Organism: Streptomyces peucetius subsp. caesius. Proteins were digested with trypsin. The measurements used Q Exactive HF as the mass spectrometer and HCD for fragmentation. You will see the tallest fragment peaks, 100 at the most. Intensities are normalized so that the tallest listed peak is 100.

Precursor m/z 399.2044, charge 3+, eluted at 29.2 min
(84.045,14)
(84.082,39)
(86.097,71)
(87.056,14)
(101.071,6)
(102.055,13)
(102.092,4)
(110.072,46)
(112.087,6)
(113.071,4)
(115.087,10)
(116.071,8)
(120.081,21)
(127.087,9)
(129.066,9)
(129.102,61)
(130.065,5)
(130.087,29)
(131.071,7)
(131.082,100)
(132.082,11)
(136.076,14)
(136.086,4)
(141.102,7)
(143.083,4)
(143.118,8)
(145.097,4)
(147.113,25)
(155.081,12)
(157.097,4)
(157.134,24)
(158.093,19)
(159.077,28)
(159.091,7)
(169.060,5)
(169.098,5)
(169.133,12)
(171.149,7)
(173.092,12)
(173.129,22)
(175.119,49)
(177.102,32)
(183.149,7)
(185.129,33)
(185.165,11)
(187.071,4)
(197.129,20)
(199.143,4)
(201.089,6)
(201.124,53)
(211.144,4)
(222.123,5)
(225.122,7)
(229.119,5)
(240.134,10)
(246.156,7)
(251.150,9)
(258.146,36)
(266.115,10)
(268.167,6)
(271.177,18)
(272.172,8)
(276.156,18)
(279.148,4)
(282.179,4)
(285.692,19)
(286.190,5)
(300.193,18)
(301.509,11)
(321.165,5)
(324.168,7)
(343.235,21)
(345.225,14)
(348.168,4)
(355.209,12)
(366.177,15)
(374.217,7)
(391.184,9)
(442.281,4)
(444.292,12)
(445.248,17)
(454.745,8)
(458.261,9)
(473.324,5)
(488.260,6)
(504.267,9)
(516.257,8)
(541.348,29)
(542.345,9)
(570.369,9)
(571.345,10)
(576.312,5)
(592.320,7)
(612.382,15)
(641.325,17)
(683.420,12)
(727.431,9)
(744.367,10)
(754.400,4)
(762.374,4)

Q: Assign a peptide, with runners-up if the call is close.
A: SAEGPLHLDEK 0.99

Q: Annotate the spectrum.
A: 147.113 = y1, 276.156 = y2, 391.184 = y3, 504.267 = y4, 641.325 = y5, 321.165 = y5^2, 754.400 = y6, 454.745 = y8^2, 159.077 = b2, 129.102 = y1-H2O, 130.087 = y1-NH3, 258.146 = y2-H2O, 131.082 = a2, 268.167 = int. GPL, 366.177 = int. HLD, 576.312 = int. PLHLD, 84.045 = Imm-E-H2O, 84.082 = Imm-K-NH3, 86.097 = Imm-L/I, 102.055 = Imm-E, 110.072 = Imm-H

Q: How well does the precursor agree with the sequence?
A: The calculated value is m/z 399.2033, and the resulting error is +2.8 ppm.